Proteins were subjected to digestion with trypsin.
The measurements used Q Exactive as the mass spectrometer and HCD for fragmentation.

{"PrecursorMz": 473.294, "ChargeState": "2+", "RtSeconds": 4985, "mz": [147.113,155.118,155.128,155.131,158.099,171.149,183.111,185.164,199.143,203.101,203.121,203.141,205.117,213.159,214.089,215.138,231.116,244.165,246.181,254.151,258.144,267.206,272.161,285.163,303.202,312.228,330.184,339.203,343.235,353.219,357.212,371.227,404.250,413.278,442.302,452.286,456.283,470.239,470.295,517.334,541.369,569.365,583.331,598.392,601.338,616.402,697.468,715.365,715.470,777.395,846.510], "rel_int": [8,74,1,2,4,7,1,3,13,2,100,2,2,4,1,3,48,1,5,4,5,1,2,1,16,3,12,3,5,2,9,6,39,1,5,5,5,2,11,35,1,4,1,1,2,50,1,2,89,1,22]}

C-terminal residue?
K = lysine.

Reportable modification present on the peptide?
No, there is none to report.

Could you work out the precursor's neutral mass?
The expression (m/z − 1.00728) × 2 evaluates to 944.573 Da.

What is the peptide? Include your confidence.
VMVVITGVK (prob. 99%)

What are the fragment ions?
y1: 147.113
internal-VV-CO: 171.149
internal-VI-CO: 185.164
internal-VV: 199.143
a2: 203.121
internal-VI: 213.159
internal-IT: 215.138
b2: 231.116
y2: 246.181
internal-ITG-H2O: 254.151
internal-TGV: 258.144
internal-ITG: 272.161
y3: 303.202
internal-VVI: 312.228
b3: 330.184
internal-VITG: 371.227
y4: 404.250
internal-VVIT: 413.278
y5: 517.334
y6-H2O: 598.392
y6: 616.402
y7: 715.470
y8: 846.510

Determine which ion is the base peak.
m/z: 203.121 | Ion: a2 | Description: the first 2 residues (VM), charge 1+, minus CO

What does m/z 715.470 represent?
The annotation at m/z 715.470 is y7, which stands for the last 7 residues (VVITGVK), charge 1+.